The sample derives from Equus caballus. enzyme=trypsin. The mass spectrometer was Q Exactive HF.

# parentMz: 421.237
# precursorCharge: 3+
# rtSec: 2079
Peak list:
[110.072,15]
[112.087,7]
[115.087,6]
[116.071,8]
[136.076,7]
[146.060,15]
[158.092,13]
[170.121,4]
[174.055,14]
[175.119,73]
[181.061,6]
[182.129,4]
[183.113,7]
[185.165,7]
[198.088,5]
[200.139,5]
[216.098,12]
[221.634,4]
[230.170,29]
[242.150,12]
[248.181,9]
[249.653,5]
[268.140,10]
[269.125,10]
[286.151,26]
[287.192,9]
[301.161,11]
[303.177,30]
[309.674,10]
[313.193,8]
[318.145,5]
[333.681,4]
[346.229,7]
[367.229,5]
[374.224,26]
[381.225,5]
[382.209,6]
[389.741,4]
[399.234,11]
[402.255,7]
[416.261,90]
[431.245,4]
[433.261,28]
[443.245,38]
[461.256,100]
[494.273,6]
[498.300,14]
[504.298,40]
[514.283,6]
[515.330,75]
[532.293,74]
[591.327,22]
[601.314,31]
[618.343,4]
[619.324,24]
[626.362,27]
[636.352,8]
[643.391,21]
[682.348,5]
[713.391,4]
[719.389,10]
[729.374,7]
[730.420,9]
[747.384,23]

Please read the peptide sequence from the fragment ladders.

The uncharged mass of the precursor at m/z 421.237 (3+) is 1260.689 Da.

y series, C-terminal end first, starting from the mass of water plus a proton (19.018):
y1 175.119: +156.101 = R
y2 303.177: +128.058 = Q
y3 416.261: +113.084 = L/I
y4 515.330: +99.069 = V
y5 643.391: +128.061 = Q
y6 730.420: +87.029 = S
Intact peptide (MH+) less the final y ion: 531.28 = residues left unassigned

b series, read from the N-terminus, starting from a proton (1.007):
b1 287.192: +286.185 = G with the terminal +229.16
b2 374.224: +87.032 = S
b3 461.256: +87.032 = S
b4 532.293: +71.037 = A
b5 619.324: +87.031 = S
b6 747.384: +128.060 = Q

[TMT6plex]-GSSASQVLQR is the matched peptide, and its calculated mass is 1260.699 Da. Telling L from I takes more than these masses.

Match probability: 99%
Ion assignments:
112.087	imm R-NH3
158.092	y1-NH3
175.119	y1
198.088	int. SQ-H2O
216.098	int. SQ
230.170	whole tag
242.150	int. LQ
249.653	y4-NH3²⁺
286.151	y2-NH3
287.192	b1
303.177	y2
346.229	a2
374.224	b2
399.234	y3-NH3
416.261	y3
433.261	a3
443.245	b3-H2O
461.256	b3
498.300	y4-NH3
504.298	a4
514.283	b4-H2O
515.330	y4
532.293	b4
591.327	a5
601.314	b5-H2O
619.324	b5
626.362	y5-NH3
643.391	y5
713.391	y6-NH3
719.389	a6
729.374	b6-H2O
730.420	y6
747.384	b6